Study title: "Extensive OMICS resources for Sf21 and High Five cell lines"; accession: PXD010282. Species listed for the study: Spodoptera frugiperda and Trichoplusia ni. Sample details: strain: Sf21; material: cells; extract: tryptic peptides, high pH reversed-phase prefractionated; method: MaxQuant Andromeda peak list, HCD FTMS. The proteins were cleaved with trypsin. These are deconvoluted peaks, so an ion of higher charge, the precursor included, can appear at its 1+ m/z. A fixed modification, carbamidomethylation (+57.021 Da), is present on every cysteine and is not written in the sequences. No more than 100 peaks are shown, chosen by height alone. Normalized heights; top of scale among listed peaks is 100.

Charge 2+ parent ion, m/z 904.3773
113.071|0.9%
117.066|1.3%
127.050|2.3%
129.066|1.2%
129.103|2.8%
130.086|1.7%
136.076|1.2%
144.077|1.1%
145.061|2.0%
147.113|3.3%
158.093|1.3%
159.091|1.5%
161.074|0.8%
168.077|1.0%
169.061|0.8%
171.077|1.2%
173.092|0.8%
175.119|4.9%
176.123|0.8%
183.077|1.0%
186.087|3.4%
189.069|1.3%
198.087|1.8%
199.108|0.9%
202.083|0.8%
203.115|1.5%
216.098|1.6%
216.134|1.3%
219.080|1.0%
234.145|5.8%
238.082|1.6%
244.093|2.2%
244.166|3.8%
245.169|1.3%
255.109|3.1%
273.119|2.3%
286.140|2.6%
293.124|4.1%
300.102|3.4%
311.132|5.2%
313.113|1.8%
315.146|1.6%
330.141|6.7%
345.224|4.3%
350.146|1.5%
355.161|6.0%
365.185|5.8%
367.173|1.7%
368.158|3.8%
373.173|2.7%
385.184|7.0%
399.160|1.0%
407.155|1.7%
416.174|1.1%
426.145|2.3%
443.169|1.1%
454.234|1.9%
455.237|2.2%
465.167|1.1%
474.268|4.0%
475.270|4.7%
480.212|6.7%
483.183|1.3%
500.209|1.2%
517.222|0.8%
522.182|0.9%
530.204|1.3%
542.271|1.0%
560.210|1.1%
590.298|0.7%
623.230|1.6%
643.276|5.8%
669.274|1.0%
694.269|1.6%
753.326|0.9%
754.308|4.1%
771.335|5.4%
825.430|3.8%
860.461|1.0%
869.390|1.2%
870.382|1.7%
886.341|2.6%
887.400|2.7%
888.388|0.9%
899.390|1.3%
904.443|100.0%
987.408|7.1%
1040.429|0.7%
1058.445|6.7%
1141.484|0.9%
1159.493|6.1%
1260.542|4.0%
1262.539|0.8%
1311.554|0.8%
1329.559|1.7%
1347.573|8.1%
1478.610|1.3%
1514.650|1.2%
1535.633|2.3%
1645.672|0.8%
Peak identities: 1347.573 (y12); 987.408 (y8); 480.212 (y4); 1058.445 (y9); 330.141 (b4); 1159.493 (y10); 365.185 (y3); 234.145 (y2); 643.276 (y5); 771.335 (y6); 754.308 (y6-NH3); 1260.542 (y11); 186.087 (QG internal); 147.113 (y1); 255.109 (b3-H2O); 129.103 (y1-H2O); 273.119 (b3); 127.050 (b2-H2O); 1535.633 (y14); 244.093 (DQ internal); 145.061 (b2); 313.113 (b4-NH3); 198.087 (SQ-H2O internal); 130.086 (y1-NH3); 407.155 (DQY internal); 1329.559 (y12-H2O); 216.098 (SQ internal); 158.093 (QG-CO internal); 216.134 (y2-H2O); 530.204 (b6-H2O); 189.069 (GM internal); 117.066 (a2); 1478.610 (y13); 136.076 (imm. Y); 443.169 (b5-H2O); 219.080 (MS internal); 522.182 (DQYD internal); 753.326 (y6-H2O); 1141.484 (y10-H2O); 161.074 (GM-CO internal); 173.092 (TA internal); 1645.672 (y15-H2O); 1040.429 (y9-H2O)
Candidates, best first:
- GSQGMSTTATDQYDMSK 0.99
Modifications: none
Elemental formula: C71H114N20O31S2
Theoretical neutral mass: 1806.7400 Da
Precursor error: +0.0 ppm
Bond coverage: 14 of 16